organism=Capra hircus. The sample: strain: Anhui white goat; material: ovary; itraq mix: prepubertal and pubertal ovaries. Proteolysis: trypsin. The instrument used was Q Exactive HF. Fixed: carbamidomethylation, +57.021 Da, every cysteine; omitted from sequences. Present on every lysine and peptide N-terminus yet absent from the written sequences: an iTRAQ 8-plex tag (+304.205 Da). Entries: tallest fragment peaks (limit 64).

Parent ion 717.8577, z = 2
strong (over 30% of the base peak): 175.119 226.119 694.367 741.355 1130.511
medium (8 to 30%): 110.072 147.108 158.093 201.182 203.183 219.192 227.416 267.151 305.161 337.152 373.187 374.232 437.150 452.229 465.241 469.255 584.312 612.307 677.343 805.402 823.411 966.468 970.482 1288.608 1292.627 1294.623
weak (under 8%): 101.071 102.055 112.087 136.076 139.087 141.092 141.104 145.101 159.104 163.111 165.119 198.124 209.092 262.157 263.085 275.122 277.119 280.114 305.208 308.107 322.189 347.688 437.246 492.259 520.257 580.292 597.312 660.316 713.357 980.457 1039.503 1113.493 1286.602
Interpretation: CFEPQFFR
Estimated confidence: high, 99%
Modified residues: only the fixed ones
Monoisotopic mass: 1433.7069 Da
Intensity explained: 56%
Order not shown by the fragments: none
Annotation:
immonium Q: 101.07
immonium E: 102.06
immonium R-NH3: 112.09
y1-NH3+: 158.09
y1+: 175.12
int. PQ-CO: 198.12
int. PQ: 226.12
int. FE: 277.12
y2-NH3+: 305.16
y2+: 322.19
y5++: 347.69
int. PQF: 373.19
a1+: 437.25
y3-NH3+: 452.23
b1+: 465.24
y3+: 469.26
int. PQFF: 520.26
y4-NH3+: 580.29
a2+: 584.31
y4+: 597.31
b2+: 612.31
y5-NH3+: 677.34
y5+: 694.37
a3+: 713.36
b3+: 741.36
y6-H2O+: 805.40
y6+: 823.41
b5+: 966.47
y7+: 970.48